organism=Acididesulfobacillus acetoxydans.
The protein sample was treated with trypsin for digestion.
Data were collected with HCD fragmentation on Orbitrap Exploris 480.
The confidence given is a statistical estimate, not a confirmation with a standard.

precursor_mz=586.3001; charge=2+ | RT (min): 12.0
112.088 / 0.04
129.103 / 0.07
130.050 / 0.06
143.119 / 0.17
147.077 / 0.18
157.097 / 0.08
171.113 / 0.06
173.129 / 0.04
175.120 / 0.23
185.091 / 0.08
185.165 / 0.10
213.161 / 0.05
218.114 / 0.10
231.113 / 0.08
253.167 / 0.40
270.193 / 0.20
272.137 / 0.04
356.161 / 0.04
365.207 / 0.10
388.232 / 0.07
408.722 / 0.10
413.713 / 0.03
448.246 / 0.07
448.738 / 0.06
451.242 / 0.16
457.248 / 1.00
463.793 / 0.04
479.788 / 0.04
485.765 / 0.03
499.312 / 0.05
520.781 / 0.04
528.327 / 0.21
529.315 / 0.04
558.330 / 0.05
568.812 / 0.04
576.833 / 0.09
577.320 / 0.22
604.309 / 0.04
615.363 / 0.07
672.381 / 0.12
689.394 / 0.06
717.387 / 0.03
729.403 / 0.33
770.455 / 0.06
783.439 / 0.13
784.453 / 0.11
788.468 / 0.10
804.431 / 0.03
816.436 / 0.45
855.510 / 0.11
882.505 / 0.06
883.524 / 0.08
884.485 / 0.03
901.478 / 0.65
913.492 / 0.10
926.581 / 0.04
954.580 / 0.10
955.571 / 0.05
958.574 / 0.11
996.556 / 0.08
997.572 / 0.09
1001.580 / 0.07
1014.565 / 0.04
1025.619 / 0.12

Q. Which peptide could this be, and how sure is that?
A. (-17.03)-QFPSGGSPQKR [near certain]

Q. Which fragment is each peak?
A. 457.25 y(9) 2+ | 816.44 y(8) | 729.40 y(7) | 175.12 y(1) | 528.33 y(4) | 672.38 y(6) | 913.49 y(9) | 365.21 y(7) 2+ | 408.72 y(8) 2+ | 231.11 a(2) | 615.36 y(5) | 448.25 y(9)-H2O 2+ | 448.74 y(9)-NH3 2+ | 356.16 b(3) | 112.09 immonium R-NH3
Another precursor seems to contribute: LRPSLSEVNR [z=2] - 270.19 b(2) | 388.23 y(3) | 604.31 y(5) | 783.44 b(7) | 804.43 y(7) | 882.51 b(8) | 901.48 y(8) | 996.56 b(9)